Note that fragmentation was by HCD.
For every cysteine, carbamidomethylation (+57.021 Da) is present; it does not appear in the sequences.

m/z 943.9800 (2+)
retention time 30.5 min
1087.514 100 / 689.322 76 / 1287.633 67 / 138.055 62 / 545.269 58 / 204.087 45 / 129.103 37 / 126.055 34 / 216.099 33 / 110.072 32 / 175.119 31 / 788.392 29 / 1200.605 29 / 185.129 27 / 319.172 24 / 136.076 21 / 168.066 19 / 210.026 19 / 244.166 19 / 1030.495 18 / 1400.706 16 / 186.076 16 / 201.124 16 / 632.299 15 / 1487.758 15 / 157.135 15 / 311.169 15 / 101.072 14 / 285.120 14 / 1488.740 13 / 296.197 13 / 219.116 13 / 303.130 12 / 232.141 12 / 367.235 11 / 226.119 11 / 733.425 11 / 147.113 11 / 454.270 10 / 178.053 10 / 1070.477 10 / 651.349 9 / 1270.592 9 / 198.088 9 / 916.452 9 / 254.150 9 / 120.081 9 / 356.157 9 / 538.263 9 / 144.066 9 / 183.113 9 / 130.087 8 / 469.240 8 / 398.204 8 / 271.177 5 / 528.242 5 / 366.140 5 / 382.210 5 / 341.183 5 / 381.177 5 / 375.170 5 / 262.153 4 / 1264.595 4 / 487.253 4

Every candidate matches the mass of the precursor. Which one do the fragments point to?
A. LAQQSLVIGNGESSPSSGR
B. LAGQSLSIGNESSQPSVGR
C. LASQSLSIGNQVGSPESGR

Option C. Matched b and y ions by option: 4 for A, 3 for B and 16 for C.

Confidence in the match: secure, 99%
Fragment annotation: 175.119 y1; 232.141 y2; 319.172 y3; 545.269 y5; 632.299 y6; 689.322 y7; 788.392 y8; 916.452 y9; 1030.495 y10; 1087.514 y11; 1200.605 y12; 1287.633 y13; 1400.706 y14; 1487.758 y15; 185.129 b2; 487.253 b5; 528.242 y5-NH3; 254.150 b3-H2O; 382.210 b4-H2O; 469.240 b5-H2O; 157.135 a2; 244.166 a3; 183.113 int. SL-H2O; 198.088 int. SQ-H2O; 201.124 int. SL; 216.099 int. SQ; 285.120 int. SQS-H2O; 303.130 int. SQS; 341.183 int. VGSP; 101.072 Q immonium